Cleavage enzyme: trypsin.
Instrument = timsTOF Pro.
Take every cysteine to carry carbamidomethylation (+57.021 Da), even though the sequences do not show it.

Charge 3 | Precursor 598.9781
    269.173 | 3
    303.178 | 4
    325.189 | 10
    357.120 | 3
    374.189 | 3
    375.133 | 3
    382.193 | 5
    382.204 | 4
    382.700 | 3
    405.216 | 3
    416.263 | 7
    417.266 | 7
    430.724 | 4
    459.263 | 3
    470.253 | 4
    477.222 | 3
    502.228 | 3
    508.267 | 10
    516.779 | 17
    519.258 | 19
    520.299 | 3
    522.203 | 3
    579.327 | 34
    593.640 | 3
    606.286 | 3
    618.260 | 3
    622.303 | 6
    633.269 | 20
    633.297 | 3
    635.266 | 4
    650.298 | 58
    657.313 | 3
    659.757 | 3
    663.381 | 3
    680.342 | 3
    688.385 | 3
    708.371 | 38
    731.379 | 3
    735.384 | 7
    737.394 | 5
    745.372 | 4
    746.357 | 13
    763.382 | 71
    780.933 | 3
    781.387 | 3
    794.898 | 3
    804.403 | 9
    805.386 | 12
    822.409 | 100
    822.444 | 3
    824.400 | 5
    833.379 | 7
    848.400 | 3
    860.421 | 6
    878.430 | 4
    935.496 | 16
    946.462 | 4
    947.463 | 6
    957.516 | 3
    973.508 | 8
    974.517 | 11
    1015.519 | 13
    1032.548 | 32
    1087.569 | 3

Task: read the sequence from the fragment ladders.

From precursor m/z 598.9781 and charge 3+, the neutral mass comes to 1793.912 Da.

In the y series, reading runs from the C-terminus and begins at water plus a proton (19.018):
y2 303.178: +284.160 = a gap that may be Q + R (this step gives no order)
y3 416.263: +113.085 = L/I
y4 579.327: +163.064 = Y
y5 708.371: +129.044 = E
y6 822.409: +114.038 = N
y7 935.496: +113.087 = L/I
y8 1032.548: +97.052 = P
Mass difference, last y ion to MH+: 762.37 = a stretch that the mass alone does not identify

The b series is read from the N-terminus and starts from a proton (1.007):
b ion 405.216: +404.209 = a stretch that the mass alone does not identify
b ion 519.258: +114.042 = N
b ion 650.298: +131.040 = M
b ion 763.382: +113.084 = L/I
b ion 860.421: +97.039 = P
b ion 973.508: +113.087 = L/I
b ion 1087.569: +114.061 = N

The steps fix [404.209 Da]NMLPLNEYL[284.160 Da], where a mass stands for residues that they leave open. L stands for leucine or isoleucine, which have the same mass.

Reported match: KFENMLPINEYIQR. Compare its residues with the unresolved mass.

- KFE: calculated 404.206, observed 404.209
- QR: calculated 284.160, observed 284.160
The whole peptide comes to 1793.913 Da, against 1793.912 measured.

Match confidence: 99%
Peaks accounted for: 822.409 [y6], 763.382 [b6], 650.298 [b5], 708.371 [y5], 579.327 [y4], 1032.548 [y8], 633.269 [b5-NH3], 519.258 [b4], 516.779 [y8^2], 935.496 [y7], 1015.519 [y8-NH3], 746.357 [b6-NH3], 805.386 [y6-NH3], 325.189 [internal PIN], 508.267 [y8-NH3^2], 804.403 [y6-H2O], 973.508 [b8], 735.384 [a6], 416.263 [y3], 622.303 [a5], 860.421 [b7], 382.193 [b6^2], 745.372 [b6-H2O], 303.178 [y2], 430.724 [b7^2], 405.216 [b3], 375.133 [internal ENM], 1087.569 [b9], 522.203 [internal FENM], 357.120 [internal ENM-H2O], 502.228 [b4-NH3]